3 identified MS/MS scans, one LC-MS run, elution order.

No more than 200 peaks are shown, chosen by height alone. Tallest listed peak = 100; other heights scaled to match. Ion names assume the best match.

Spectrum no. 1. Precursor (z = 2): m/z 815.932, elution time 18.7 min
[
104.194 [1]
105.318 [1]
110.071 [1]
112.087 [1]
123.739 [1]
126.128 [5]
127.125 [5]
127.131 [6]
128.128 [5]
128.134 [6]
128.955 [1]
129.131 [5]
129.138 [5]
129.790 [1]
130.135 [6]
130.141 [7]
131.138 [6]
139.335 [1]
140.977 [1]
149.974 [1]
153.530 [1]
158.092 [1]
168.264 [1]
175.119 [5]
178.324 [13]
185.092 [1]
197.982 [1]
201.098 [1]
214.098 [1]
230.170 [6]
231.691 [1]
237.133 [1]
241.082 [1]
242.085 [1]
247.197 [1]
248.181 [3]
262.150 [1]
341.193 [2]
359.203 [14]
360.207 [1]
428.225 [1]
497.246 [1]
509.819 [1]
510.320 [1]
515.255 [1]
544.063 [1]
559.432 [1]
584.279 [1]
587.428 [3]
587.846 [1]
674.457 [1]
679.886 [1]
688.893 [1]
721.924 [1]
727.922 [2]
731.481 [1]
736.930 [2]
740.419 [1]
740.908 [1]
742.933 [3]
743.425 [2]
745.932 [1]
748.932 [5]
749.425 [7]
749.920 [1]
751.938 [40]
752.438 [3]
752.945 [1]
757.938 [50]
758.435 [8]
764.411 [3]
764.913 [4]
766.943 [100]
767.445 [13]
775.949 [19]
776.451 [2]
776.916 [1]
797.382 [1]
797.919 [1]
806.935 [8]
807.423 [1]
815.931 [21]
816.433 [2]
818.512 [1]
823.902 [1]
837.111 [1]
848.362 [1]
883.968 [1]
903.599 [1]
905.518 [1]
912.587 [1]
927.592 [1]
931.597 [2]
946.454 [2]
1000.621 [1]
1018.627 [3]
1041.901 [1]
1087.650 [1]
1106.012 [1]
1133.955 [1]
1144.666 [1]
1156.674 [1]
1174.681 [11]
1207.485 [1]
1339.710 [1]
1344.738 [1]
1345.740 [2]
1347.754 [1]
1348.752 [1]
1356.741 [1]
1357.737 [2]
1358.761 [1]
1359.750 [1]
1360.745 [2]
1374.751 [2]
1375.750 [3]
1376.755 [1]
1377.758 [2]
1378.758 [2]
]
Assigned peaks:
| m/z | ion |
|---|---|
| 766.943 | parent-H3PO4 2+ |
| 815.931 | parent 2+ |
| 359.203 | y3 |
| 767.445 | parent-H3PO4 2+ isotope |
| 1174.681 | b8-H3PO4 |
| 130.141 | reporter ion |
| 230.170 | whole tag |
| 131.138 | reporter ion |
| 127.131 | reporter ion |
| 128.134 | reporter ion |
| 130.135 | reporter ion |
| 129.131 | reporter ion |
| 127.125 | reporter ion |
| 126.128 | reporter ion |
| 128.128 | reporter ion |
| 175.119 | y1 |
| 129.138 | reporter ion |
| 587.428 | b1 |
| 1018.627 | b6 |
| 931.597 | b5 |
| 816.433 | parent 2+ isotope |
| 946.454 | y10-H3PO4 |
| 341.193 | y3-H2O |
| 587.846 | b8-H3PO4 2+ |
| 903.599 | a5 |
| 731.481 | b3 |
| 559.432 | a1 |
| 428.225 | y4-H3PO4 |
| 509.819 | b6 2+ |
| 818.512 | b4 |
| 807.423 | parent-NH3 2+ |
| 674.457 | b2 |
| 158.092 | y1-NH3 |
| 510.320 | b6 2+ isotope |
| 112.087 | Imm-R-NH3 |
| 1087.650 | b7-H2O |
| 1358.761 | b10-H3PO4 |
| 679.886 | b10-H3PO4 2+ |
| 262.150 | y2 |
| 360.207 | y3 isotope |
| 1000.621 | b6-H2O |
| 185.092 | PS internal |
| 515.255 | y5-H3PO4 |
Match: [TMT6plex]-K[TMT6plex]SGSISSS[Phospho]PSR (near certain)
Modifications: a TMT 6/10/11-plex tag on the N-terminus, a TMT 6/10/11-plex tag on K1 and phosphorylation on S8
Bonds covered: 9 of 10
Source protein: Delta(14)-sterol reductase LBR (Lbr, Q3U9G9)
Protein positions: 64-74
Protein's organism: Mus musculus
Neutral mass: 1629.849 Da

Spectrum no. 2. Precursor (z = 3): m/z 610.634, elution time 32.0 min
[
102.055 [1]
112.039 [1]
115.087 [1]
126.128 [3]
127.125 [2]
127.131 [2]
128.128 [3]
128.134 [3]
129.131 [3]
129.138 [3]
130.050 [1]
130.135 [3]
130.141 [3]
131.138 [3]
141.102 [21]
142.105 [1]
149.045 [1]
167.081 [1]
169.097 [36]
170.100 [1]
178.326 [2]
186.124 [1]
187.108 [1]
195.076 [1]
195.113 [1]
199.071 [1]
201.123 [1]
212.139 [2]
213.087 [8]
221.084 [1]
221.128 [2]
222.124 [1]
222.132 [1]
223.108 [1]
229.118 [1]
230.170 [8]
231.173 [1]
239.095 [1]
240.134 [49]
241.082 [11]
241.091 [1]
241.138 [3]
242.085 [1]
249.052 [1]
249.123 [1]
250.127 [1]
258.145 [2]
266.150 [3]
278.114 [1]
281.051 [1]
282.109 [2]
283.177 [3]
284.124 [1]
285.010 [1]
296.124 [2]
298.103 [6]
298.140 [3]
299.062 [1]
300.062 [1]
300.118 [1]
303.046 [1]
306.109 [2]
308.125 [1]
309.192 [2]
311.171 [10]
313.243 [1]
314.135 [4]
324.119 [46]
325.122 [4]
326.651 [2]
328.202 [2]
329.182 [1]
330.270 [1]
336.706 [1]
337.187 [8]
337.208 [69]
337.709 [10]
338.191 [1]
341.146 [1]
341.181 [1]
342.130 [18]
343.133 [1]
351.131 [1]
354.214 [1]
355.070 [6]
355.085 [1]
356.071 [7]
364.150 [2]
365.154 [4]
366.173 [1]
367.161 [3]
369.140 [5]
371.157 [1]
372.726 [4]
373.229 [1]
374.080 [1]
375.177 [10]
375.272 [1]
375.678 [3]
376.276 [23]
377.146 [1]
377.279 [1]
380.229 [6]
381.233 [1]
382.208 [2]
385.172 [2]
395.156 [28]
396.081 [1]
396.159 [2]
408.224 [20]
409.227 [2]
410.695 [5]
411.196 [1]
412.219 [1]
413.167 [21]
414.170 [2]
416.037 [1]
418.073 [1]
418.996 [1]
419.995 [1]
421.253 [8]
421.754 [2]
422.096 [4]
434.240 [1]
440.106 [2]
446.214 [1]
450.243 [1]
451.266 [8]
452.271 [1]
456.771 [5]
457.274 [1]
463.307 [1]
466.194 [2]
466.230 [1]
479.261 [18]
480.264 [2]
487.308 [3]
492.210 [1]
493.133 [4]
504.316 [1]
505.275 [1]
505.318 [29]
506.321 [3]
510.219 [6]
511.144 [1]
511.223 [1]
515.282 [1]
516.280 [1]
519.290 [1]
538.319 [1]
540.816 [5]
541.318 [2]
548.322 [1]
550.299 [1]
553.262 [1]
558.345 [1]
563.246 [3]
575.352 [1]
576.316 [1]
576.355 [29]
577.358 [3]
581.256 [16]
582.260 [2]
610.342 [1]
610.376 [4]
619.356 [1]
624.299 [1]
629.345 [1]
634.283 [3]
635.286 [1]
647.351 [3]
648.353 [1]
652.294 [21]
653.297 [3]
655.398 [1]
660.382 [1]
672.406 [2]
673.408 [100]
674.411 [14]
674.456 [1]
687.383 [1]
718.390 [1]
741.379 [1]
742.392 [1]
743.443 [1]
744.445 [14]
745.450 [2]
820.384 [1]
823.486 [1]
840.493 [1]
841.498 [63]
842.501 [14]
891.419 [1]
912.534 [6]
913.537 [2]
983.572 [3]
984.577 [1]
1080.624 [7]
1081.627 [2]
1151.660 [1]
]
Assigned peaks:
| m/z | ion |
|---|---|
| 673.408 | y4 |
| 337.208 | y4 2+ |
| 841.498 | y6 |
| 240.134 | APA internal |
| 169.097 | AP internal |
| 505.318 | y2 |
| 576.355 | y3 |
| 376.276 | y1 |
| 652.294 | b7-H3PO4 |
| 413.167 | b4-H3PO4 |
| 141.102 | AP-CO internal |
| 408.224 | PAAPA internal |
| 342.130 | b3-H3PO4 |
| 479.261 | PAAPAA internal |
| 581.256 | b6-H3PO4 |
| 674.411 | y4 isotope |
| 842.501 | y6 isotope |
| 744.445 | y5 |
| 241.082 | b2-H3PO4 |
| 337.709 | y4 2+ isotope |
| 311.171 | APAA internal |
| 337.187 | PAAP internal |
| 421.253 | y6 2+ |
| 230.170 | whole tag |
| 1080.624 | y9 |
| 912.534 | y7 |
| 510.219 | b5-H3PO4 |
| 456.771 | y7 2+ |
| 540.816 | y9 2+ |
| 422.096 | b3-H2O |
| 372.726 | y5 2+ |
| 493.133 | b4-H2O |
| 129.131 | reporter ion |
| 653.297 | b7-H3PO4 isotope |
| 130.141 | reporter ion |
| 983.572 | y8 |
| 130.135 | reporter ion |
| 266.150 | PAP internal |
| 126.128 | reporter ion |
| 129.138 | reporter ion |
| 577.358 | y3 isotope |
| 128.128 | reporter ion |
| 487.308 | y2-H2O |
| 506.321 | y2 isotope |
| 241.138 | APA internal isotope |
| 128.134 | reporter ion |
| 298.140 | PAE internal |
| 131.138 | reporter ion |
| 409.227 | PAAPA internal isotope |
| 745.450 | y5 isotope |
| 127.131 | reporter ion |
| 440.106 | b3 |
| 582.260 | b6-H3PO4 isotope |
| 1081.627 | y9 isotope |
| 328.202 | y4-H2O 2+ |
| 480.264 | PAAPAA internal isotope |
| 127.125 | reporter ion |
| 541.318 | y9 2+ isotope |
| 421.754 | y6 2+ isotope |
| 414.170 | b4-H3PO4 isotope |
| 913.537 | y7 isotope |
| 655.398 | y4-H2O |
| 102.055 | Imm-E |
| 377.279 | y1 isotope |
| 170.100 | AP internal isotope |
| 343.133 | b3-H3PO4 isotope |
| 505.275 | PAAPAP internal |
| 338.191 | PAAP internal isotope |
| 820.384 | b9-H3PO4 |
| 511.223 | b5-H3PO4 isotope |
| 457.274 | y7 2+ isotope |
| 984.577 | y8 isotope |
| 511.144 | b4 |
| 823.486 | y6-H2O |
| 558.345 | y3-H2O |
| 341.181 | TAPA internal |
| 242.085 | b2-H3PO4 isotope |
| 466.230 | PAPAE internal |
| 142.105 | AP-CO internal isotope |
| 891.419 | b10-H3PO4 |
| 660.382 | y12 2+ |
| 231.173 | whole tag isotope |
| 373.229 | y5 2+ isotope |
| 1151.660 | y10 |
| 687.383 | y13-NH3 2+ |
Match: [Acetyl]-S[Phospho]ETAPAAPAAPAPAEK[TMT6plex] (very likely)
Modifications: acetylation on the N-terminus, phosphorylation on S1 and a TMT 6/10/11-plex tag on K16
Bonds covered: 12 of 15
Source protein: Histone H1.4 (H1-4, P43274)
Protein positions: 2-17
Protein's organism: Mus musculus
Neutral mass: 1828.880 Da

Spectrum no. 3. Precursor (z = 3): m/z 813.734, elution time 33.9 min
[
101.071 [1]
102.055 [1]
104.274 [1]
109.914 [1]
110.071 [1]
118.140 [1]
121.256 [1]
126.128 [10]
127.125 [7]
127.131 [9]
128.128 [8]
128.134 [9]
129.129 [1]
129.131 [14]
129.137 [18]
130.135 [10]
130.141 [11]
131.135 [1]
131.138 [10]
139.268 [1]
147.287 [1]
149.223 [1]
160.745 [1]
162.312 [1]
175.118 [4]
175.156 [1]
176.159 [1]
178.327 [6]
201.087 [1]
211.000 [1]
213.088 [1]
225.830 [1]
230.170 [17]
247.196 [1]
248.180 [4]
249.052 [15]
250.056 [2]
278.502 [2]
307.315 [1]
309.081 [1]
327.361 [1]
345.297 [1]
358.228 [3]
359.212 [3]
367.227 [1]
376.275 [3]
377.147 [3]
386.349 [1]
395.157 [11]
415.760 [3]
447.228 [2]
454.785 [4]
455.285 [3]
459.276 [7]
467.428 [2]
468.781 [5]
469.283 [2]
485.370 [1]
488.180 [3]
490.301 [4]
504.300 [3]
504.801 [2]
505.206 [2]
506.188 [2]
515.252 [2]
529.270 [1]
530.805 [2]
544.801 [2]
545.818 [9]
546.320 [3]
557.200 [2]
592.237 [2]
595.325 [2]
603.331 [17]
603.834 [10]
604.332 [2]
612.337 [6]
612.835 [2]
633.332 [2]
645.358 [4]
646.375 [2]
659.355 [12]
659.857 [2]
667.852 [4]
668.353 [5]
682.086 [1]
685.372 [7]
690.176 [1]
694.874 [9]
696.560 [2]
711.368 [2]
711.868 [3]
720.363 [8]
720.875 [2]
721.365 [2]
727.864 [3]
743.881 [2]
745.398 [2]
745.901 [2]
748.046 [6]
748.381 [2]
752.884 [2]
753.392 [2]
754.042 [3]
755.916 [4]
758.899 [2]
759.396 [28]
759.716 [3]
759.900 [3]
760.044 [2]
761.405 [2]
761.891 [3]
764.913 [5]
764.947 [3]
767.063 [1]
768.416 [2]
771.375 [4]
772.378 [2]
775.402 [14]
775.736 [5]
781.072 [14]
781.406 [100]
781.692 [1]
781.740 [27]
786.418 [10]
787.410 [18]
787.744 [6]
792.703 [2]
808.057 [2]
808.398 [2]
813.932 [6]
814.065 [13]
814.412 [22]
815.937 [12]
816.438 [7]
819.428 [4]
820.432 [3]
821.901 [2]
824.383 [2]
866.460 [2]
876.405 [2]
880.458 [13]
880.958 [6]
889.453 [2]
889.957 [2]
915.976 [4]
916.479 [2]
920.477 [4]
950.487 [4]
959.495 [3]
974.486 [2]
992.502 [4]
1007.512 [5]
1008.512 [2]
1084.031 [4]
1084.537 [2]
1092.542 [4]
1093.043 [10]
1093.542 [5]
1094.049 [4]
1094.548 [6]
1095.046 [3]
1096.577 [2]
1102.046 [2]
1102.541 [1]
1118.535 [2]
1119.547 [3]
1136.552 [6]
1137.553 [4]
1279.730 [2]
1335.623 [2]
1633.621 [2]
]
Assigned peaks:
| m/z | ion |
|---|---|
| 129.137 | reporter ion |
| 230.170 | whole tag |
| 603.331 | b7-H3PO4 2+ |
| 129.131 | reporter ion |
| 781.072 | parent-H3PO4 3+ |
| 130.141 | reporter ion |
| 126.128 | reporter ion |
| 130.135 | reporter ion |
| 131.138 | reporter ion |
| 603.834 | b7-H3PO4 2+ isotope |
| 127.131 | reporter ion |
| 128.134 | reporter ion |
| 545.818 | b6-H3PO4 2+ |
| 128.128 | reporter ion |
| 720.363 | y7 |
| 127.125 | reporter ion |
| 1136.552 | y11 |
| 1007.512 | y10 |
| 468.781 | b4 2+ |
| 668.353 | b8-H3PO4 2+ isotope |
| 920.477 | y9 |
| 1137.553 | y11 isotope |
| 175.118 | y1 |
| 819.428 | y8 |
| 667.852 | b8-H3PO4 2+ |
| 546.320 | b6-H3PO4 2+ isotope |
| 761.891 | b10-H3PO4 2+ |
| 504.300 | b5 2+ |
| 359.212 | b1 |
| 711.868 | b9-H3PO4 2+ isotope |
| 820.432 | y8 isotope |
| 1119.547 | y11-H2O isotope |
| 711.368 | b9-H3PO4 2+ |
| 808.057 | parent-NH3 3+ |
| 721.365 | y7 isotope |
| 1008.512 | y10 isotope |
| 469.283 | b4 2+ isotope |
| 633.332 | y6 |
| 604.332 | b7-H3PO4 2+ 2nd isotope |
| 808.398 | parent-NH3 3+ isotope |
| 1118.535 | y11-H2O |
| 504.801 | b5 2+ isotope |
| 447.228 | y4 |
| 529.270 | y5-NH3 |
| 129.129 | reporter ion |
| 131.135 | reporter ion |
| 101.071 | Imm-Q |
| 102.055 | Imm-E |
Match: [TMT6plex]-EK[TMT6plex]GYAT[Phospho]DESTVSSVQGSR (near certain)
Modifications: a TMT 6/10/11-plex tag on the N-terminus, a TMT 6/10/11-plex tag on K2 and phosphorylation on T6
Bonds covered: 11 of 17
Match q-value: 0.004
Source protein: RNA-binding protein FXR1 (Fxr1, Q61584)
Protein positions: 393-410
Protein's organism: Mus musculus
Neutral mass: 2438.180 Da

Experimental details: This sample is of Mus musculus origin. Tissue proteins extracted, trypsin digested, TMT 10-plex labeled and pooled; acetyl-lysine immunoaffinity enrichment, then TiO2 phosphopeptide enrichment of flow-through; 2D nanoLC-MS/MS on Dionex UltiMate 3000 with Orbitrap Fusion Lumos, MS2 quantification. The sample: strain: C57BL/6J; material: quadriceps muscle; extract: TiO2 phosphopeptide enrichment (acetyl-lysine flow-through); sex: male; mixed groups: young, aged, aged + Corylin, pooled reference. Peptides were produced with trypsin as the protease. Measurements were performed with Orbitrap Fusion Lumos as the instrument.